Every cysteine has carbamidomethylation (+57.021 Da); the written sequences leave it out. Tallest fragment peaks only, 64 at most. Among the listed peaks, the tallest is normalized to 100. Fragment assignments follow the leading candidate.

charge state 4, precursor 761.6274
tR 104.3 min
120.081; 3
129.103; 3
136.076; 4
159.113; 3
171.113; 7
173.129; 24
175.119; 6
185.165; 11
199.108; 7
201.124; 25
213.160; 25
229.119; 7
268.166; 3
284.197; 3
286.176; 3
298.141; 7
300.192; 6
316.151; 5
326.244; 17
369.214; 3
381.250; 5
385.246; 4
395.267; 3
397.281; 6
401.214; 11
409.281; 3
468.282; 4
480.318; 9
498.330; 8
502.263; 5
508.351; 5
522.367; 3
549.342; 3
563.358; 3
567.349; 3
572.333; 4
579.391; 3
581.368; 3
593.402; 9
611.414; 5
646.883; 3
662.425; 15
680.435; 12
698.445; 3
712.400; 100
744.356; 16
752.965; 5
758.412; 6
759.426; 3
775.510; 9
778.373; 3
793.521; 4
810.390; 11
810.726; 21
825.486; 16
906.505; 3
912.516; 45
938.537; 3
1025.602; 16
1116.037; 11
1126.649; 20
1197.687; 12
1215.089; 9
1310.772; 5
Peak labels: 201.124 b2 | 173.129 a2 | 810.726 y20^3+ isotope | 744.356 y18^3+ | 1116.037 y18^2+ | 810.390 y20^3+ | 1215.089 y20^2+ | 298.141 int. VES-H2O | 758.412 y5 | 300.192 b3 | 175.119 y1 | 316.151 int. VES | 572.333 y4 | 120.081 immonium F
Plausible peptides: {"SLVESVPTPSMNKESNVEEEVWHFLR": "90%"}
Mods: none
Theoretical neutral mass: 3042.4757 Da
Mass error: +1.6 ppm
Bond coverage: 7 of 25
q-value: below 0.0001
Protein: Inorganic pyrophosphatase 2, mitochondrial (Ppa2, Q91VM9)
Protein positions: 304-329
Taxon: Mus musculus
Order not fixed by the main ion series: S1-L2, E4-V6, P7-T8, P9-V21, H23-L25
Likely co-fragmented peptide: VLLATLSIPITPER, 2+, precursor 761.96. Ions: 213.160 b2 | 326.244 b3 | 397.281 b4 | 401.214 y3 | 498.330 b5 | 502.263 y4 | 611.414 b6 | 698.445 b7 | 712.400 y6 | 825.486 y7 | 912.516 y8 | 1025.602 y9 | 1126.649 y10 | 1197.687 y11 | 1310.772 y12

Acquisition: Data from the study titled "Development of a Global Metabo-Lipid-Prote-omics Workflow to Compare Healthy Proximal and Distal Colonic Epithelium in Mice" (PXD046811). Source organism: Mus musculus. The sample: genotype: wild type; health: healthy. The protein sample was treated with trypsin for digestion. Instrument: Q Exactive HF-X (fragmentation by HCD).